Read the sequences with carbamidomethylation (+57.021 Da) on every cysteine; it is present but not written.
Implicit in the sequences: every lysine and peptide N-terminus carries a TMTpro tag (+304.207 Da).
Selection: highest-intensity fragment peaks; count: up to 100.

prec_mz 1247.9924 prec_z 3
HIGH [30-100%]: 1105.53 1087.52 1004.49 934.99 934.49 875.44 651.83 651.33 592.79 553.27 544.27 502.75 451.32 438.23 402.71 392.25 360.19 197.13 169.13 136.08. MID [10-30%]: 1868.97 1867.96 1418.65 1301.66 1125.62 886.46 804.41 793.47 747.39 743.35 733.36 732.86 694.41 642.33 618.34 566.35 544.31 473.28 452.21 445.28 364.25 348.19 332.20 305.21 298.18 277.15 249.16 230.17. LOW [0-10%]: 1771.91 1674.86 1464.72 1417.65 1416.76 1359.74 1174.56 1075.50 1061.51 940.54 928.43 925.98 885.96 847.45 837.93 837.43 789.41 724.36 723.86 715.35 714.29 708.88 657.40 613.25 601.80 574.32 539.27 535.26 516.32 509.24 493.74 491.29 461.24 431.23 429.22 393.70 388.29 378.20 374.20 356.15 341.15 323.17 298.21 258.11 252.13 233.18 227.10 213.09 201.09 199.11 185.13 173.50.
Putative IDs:
* SPEEGAETPVYLALLPPGAEGPHGQFVQDK | confident
Chemical formula: C157[13C]14H263N37[15N]4O52
Precursor mass error: +0.2 ppm
Explained intensity: 55%
Measured neutral mass: 3740.955 Da
Peak annotations: 451.32 = y1 | 566.35 = y2 | 694.41 = y3 | 793.47 = y4 | 940.54 = y5 | 1125.62 = y7 | 1359.74 = y9 | 1416.76 = y10 | 708.88 = y10++ | 837.43 = y13++ | 885.96 = y14++ | 1867.96 = y15 | 934.49 = y15++ | 392.25 = b1 | 618.34 = b3 | 747.39 = b4 | 804.41 = b5 | 875.44 = b6 | 1004.49 = b7 | 1105.53 = b8 | 1301.66 = b10 | 1464.72 = b11 | 925.98 = y15-NH3++ | 1087.52 = b8-H2O | 364.25 = a1 | 847.45 = a6 | 252.13 = int(PPG) | 258.11 = int(EGA) | 298.18 = int(TPV) | 298.21 = int(LAL) | 323.17 = int(PPGA) | 348.19 = int(YLA) | 356.15 = int(PEE) | 360.19 = int(PVY) | 452.21 = int(PPGAE) | 461.24 = int(TPVY) | 473.28 = int(PVYL) | 509.24 = int(PPGAEG) | 544.31 = int(PVYLA) | 613.25 = int(PEEGAE) | 657.40 = int(PVYLAL) | 136.08 = imm(Y) | 305.21 = whole tag | 837.93 = y13++ isotope | 886.46 = y14++ isotope | 934.99 = y15++ isotope | 1868.97 = y15 isotope

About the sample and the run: The sample was obtained from Rattus norvegicus. Sample details: material: whole brain. Proteins were cut into peptides with trypsin. Recorded with HCD fragmentation (instrument: Orbitrap Fusion).